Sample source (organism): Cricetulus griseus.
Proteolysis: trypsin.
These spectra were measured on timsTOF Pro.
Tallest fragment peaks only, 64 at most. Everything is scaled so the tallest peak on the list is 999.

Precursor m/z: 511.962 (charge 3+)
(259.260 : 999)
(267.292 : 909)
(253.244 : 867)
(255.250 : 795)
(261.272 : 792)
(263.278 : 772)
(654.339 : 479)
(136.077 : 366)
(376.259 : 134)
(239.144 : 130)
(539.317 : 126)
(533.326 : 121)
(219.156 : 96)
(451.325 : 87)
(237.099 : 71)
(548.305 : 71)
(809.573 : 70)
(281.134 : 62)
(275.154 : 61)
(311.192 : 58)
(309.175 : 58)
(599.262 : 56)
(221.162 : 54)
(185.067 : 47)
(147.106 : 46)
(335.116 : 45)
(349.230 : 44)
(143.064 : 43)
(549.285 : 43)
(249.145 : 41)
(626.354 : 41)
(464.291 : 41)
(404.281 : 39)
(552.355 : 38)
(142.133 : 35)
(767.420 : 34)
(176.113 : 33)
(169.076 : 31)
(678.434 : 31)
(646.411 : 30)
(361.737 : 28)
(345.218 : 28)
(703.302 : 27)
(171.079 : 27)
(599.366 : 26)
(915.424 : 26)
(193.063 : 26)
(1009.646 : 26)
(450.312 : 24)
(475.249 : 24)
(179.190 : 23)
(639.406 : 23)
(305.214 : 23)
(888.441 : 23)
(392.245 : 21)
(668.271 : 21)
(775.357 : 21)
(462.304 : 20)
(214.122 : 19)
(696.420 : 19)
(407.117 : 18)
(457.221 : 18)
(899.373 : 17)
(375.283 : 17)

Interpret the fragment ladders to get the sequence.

Taking the precursor at m/z 511.962 with its charge of 3+, we get a neutral mass of 1532.864 Da.

y ladder (C-terminus first), start = water + proton (19.018):
y1 451.325: +432.307 = K(+304.21)
y3 639.406: +188.081 = possibly G + M, or S + T (order not shown)
y4 696.420: +57.014 = G
Gap from the last y ion to MH+: 837.45 = a gap, left open

Start at 1.007 (a proton) and follow the b series from the N-terminus:
b1 376.259: +375.252 = A with the terminal +304.21
b2 539.317: +163.058 = Y
b3 654.339: +115.022 = D
b4 767.420: +113.081 = L/I

The complement of y 696.420 lies 71.04 from b 767.420: A

Combined: (+304.21)-AYDLAG<188.081>K(+304.21). These steps give only the mass of each gap. Any L could be I.

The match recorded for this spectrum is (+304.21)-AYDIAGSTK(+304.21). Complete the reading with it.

Gap 188.081 -> ST (188.080)
Its calculated mass is 1532.870 Da, and the precursor gives 1532.864.

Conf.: 0.98
Marked peaks: 451.33 y1, 639.41 y3, 696.42 y4, 376.26 b1, 539.32 b2, 654.34 b3, 767.42 b4, 311.19 y3-H2O 2+, 626.35 a3, 136.08 Imm-Y, 305.21 tag ion